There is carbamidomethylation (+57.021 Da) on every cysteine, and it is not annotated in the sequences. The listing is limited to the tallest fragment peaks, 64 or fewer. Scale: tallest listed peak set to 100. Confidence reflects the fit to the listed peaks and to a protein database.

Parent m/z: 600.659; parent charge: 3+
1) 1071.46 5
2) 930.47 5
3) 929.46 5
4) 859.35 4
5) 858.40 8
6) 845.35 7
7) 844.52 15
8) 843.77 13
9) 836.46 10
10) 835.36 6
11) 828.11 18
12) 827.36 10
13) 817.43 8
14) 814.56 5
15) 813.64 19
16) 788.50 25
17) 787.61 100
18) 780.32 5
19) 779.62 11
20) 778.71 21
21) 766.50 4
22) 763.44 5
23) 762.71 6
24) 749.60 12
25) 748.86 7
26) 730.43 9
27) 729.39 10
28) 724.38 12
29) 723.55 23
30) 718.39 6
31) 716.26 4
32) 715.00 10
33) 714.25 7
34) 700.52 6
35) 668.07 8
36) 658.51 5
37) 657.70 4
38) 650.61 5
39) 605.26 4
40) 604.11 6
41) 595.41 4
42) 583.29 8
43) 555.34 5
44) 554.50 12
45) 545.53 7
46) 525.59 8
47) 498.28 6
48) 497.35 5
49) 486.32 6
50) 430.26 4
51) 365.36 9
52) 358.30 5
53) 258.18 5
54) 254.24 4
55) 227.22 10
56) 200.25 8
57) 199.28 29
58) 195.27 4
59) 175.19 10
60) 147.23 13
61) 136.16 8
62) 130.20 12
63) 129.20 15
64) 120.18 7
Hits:
1. ILPRDEFAESRPLEK (99%)
PTMs: none | Elemental formula: C80H130N22O25 | Share of listed intensity explained: 39% | Bond coverage: 9 of 14 | Protein: Acryloyl-CoA reductase (acuI, Q8X9C1) | Protein positions: 195-209 | Protein's organism: Escherichia coli | Measured neutral mass: 1798.955 Da | Order not shown by the fragments: P3-D5, E6-F7, S10-R11, L13-E14
Fragment matches:
| m/z | ion |
|---|---|
| 147.23 | y1 +K |
| 195.27 | y3^2+ +LE |
| 486.32 | y4 +P |
| 729.39 | y6 +SR |
| 365.36 | y6^2+ |
| 858.40 | y7 +E |
| 929.46 | y8 +A |
| 787.61 | y13^2+ |
| 843.77 | y14^2+ +L |
| 227.22 | b2 +IL |
| 595.41 | b5 +PRD |
| 1071.46 | b9 |
| 827.36 | b14^2+ |
| 129.20 | y1-H2O |
| 258.18 | y2-H2O |
| 199.28 | a2 |
| 120.18 | immonium F |
| 859.35 | y7 iso1 |

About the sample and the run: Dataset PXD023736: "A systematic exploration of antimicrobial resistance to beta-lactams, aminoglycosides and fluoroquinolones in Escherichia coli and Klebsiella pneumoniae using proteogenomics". Species sampled: Escherichia coli. Overnight Mueller-Hinton II broth cultures pelleted; lysis in deoxycholate buffer with heat and sonication, reduction, alkylation, acetone precipitation, trypsin digestion; nano-LC C18 90-min gradient, Orbitrap Fusion Lumos DDA, HCD with ion trap MS/MS. Sample conditions: material: cell pellet; medium: Mueller-Hinton II broth; time: overnight culture. Proteolysis was carried out with trypsin. The measurements used Orbitrap Fusion Lumos as the mass spectrometer and HCD for fragmentation. MS2 resolution: low (0.5 m/z tolerance).